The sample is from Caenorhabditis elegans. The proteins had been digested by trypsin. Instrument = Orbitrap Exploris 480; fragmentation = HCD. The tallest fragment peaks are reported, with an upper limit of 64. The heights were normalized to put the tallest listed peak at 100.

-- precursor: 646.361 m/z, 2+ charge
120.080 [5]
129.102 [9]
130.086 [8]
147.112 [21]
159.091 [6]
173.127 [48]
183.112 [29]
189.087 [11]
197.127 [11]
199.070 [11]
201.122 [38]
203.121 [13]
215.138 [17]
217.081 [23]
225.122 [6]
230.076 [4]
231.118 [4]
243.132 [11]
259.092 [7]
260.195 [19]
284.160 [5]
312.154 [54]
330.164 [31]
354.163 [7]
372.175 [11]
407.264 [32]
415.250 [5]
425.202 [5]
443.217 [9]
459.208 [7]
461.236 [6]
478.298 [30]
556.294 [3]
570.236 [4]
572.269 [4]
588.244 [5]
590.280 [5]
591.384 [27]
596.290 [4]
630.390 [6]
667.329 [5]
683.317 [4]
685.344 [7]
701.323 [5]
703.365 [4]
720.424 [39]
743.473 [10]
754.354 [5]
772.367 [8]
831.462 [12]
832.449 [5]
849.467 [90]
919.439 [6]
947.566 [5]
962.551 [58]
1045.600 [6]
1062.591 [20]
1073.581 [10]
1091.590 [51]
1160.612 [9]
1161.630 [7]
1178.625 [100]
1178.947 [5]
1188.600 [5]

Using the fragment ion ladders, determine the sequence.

Since the precursor at m/z 646.361 has charge 2+, its neutral mass is 1290.707 Da.

y series from the C-terminal end, starting value H2O + H+ (19.018):
y1 147.112: +128.094 = K
y2 260.195: +113.083 = L/I
y3 407.264: +147.069 = F
y4 478.298: +71.034 = A
y5 591.384: +113.086 = L/I
y6 720.424: +129.040 = E
y7 849.467: +129.043 = E
y8 962.551: +113.084 = L/I
y9 1091.590: +129.039 = E
y10 1178.625: +87.035 = S
Interval from the last y ion to the full peptide (MH+): 113.09 = L/I

b ladder, starting at 1.007 for a proton, read from the N-terminus:
b2 201.122: +200.115 = a gap that could be L/I + S, or T + V
b3 330.164: +129.042 = E

The peptide ISEIEELAFLK is the match, with a theoretical mass of 1290.707 Da. The steps do not tell L from I, so the letters chosen there are not shown by the ladders.

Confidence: near certain, 99%
Annotated peaks: 1178.625 [y10] | 849.467 [y7] | 962.551 [y8] | 312.154 [b3-H2O] | 1091.590 [y9] | 173.127 [a2] | 720.424 [y6] | 201.122 [b2] | 407.264 [y3] | 330.164 [b3] | 478.298 [y4] | 183.112 [b2-H2O] | 591.384 [y5] | 217.081 [internal SE] | 147.112 [y1] | 260.195 [y2] | 215.138 [internal EI-CO] | 831.462 [y7-H2O] | 189.087 [internal SE-CO] | 199.070 [internal SE-H2O] | 372.175 [internal EIE] | 243.132 [internal EI] | 1073.581 [y9-H2O] | 129.102 [y1-H2O] | 1160.612 [y10-H2O] | 130.086 [y1-NH3] | 259.092 [internal EE] | 459.208 [internal SEIE] | 354.163 [internal EIE-H2O] | 461.236 [internal ELAF] | 225.122 [internal EI-H2O] | 120.080 [imm. F] | 683.317 [b6-H2O]